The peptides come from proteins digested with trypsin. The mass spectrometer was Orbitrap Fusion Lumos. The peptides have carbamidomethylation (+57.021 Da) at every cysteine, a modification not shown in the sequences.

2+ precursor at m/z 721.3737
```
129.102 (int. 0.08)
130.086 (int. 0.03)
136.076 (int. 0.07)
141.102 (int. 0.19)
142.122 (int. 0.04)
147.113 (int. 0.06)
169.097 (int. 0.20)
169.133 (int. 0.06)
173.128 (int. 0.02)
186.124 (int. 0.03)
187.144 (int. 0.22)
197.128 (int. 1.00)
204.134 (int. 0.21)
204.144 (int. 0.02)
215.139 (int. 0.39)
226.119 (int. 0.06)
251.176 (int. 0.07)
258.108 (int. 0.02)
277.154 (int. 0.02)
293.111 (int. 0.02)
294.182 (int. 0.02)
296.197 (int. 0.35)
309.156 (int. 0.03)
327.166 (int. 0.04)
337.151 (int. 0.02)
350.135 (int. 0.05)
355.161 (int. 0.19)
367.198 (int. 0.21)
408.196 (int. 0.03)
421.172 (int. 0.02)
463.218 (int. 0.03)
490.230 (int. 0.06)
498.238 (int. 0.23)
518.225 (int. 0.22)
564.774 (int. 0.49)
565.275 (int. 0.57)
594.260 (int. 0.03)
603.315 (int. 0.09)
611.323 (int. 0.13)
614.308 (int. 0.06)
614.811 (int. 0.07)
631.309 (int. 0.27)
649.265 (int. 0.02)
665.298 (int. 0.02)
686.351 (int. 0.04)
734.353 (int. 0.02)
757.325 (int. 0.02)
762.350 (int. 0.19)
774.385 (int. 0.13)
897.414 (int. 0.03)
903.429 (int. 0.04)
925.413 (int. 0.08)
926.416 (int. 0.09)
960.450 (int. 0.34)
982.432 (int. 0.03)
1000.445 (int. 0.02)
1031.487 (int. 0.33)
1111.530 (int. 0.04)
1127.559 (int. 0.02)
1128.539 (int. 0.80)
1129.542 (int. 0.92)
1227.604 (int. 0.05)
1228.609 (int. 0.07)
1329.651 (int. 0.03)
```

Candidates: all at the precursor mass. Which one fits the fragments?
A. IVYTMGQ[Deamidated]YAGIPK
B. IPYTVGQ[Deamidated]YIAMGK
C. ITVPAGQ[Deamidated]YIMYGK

ITVPAGQ[Deamidated]YIMYGK (C). Per candidate, the matched b and y ions number 1 for A, 2 for B and 14 for C.

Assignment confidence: 99%
Fragment ions: 147.113 = y1, 204.134 = y2, 367.198 = y3, 498.238 = y4, 611.323 = y5, 774.385 = y6, 903.429 = y7, 960.450 = y8, 1031.487 = y9, 1128.539 = y10, 564.774 = y10^2, 1227.604 = y11, 614.308 = y11^2, 215.139 = b2, 129.102 = y1-H2O, 130.086 = y1-NH3, 186.124 = y2-H2O, 197.128 = b2-H2O, 296.197 = b3-H2O, 187.144 = a2, 141.102 = internal-PA-CO, 169.097 = internal-PA, 226.119 = internal-PAG, 258.108 = internal-AGQ[Deamidated], 277.154 = internal-YI, 293.111 = internal-Q[Deamidated]Y, 350.135 = internal-GQ[Deamidated]Y, 355.161 = internal-PAGQ[Deamidated], 408.196 = internal-YIM, 421.172 = internal-AGQ[Deamidated]Y, 463.218 = internal-GQ[Deamidated]YI, 518.225 = internal-PAGQ[Deamidated]Y, 631.309 = internal-PAGQ[Deamidated]YI, 136.076 = immonium Y, 565.275 = y10^2+i, 614.811 = y11^2+i, 1129.542 = y10+i, 1228.609 = y11+i